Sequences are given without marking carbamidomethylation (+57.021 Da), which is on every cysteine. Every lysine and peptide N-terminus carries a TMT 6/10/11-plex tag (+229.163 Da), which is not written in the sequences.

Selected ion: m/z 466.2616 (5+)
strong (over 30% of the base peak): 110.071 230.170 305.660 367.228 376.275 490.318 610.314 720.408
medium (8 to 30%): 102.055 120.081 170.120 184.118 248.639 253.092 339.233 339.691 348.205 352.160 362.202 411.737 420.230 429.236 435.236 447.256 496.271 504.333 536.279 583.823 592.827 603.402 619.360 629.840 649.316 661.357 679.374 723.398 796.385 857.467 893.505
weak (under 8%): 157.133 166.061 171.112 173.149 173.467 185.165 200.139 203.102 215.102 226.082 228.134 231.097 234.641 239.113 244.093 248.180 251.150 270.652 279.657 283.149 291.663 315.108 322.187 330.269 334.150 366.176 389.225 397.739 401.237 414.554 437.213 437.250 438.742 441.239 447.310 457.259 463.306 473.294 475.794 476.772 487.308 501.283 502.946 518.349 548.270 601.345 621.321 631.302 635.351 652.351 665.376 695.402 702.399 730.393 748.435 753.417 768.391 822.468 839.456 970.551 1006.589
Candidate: HENIVALHDVIHTENK
ID confidence: secure
Calculated monoisotopic mass: 2326.2799 Da; Cleavages seen: 15 of 15; Protein: Negative regulator of the PHO system (CTHT_0026030, G0S6A2); Protein positions: 65-80; Observed mass: 2326.272 Da
Fragment annotation: imm E (102.055); imm H (110.071); VA internal (171.112); b1++ (184.118); NI-CO internal (200.139); TE-CO internal (203.102); DV internal (215.102); EN-H2O internal (226.082); NI internal (228.134); tag ion (230.170); TE internal (231.097); HT internal (239.113); EN internal (244.093); b2++ (248.639); LH internal (251.150); HD internal (253.092); b3++ (305.660); ALH internal (322.187); a1 (339.233); HDV internal (352.160); b4++ (362.202); LHD internal (366.176); b1 (367.228); y1 (376.275); b5++ (411.737); b9+++ (420.230); y5++ (429.236); ALHD internal (437.213); b6-NH3++ (438.742); y9+++ (441.239); b6++ (447.256); y2-NH3 (473.294); y6-H2O++ (476.772); y2 (490.318); b2 (496.271); y8-H2O++ (583.823); y8++ (592.827); y3-H2O (601.345); b3 (610.314); y3 (619.360); b9-NH3++ (621.321); b9++ (629.840); y9-H2O++ (652.351); y9++ (661.357); b10++ (679.374); a4 (695.402); y4-H2O (702.399); y4 (720.408); b4 (723.398); y11++ (753.417); b5 (822.468); y5-H2O (839.456); y5 (857.467); b6 (893.505); y6 (970.551); b7 (1006.589)
Likely also present: GTCTFVQK [z=3] - y2 (504.333); b3 (548.270); y3 (603.402); b4 (649.316); b5 (796.385)

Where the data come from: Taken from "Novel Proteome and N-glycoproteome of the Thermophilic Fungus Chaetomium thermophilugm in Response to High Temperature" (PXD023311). Species: Thermochaetoides thermophila. Recorded for this sample: strain: CGMCC 3.17990; material: mycelium; medium: CCM medium; time: 3 days growth; temperature: 30, 50 and 55 °C mixed in one TMT set; fraction: 17. The peptides come from proteins digested with trypsin. Data were collected with HCD fragmentation on Q Exactive Plus.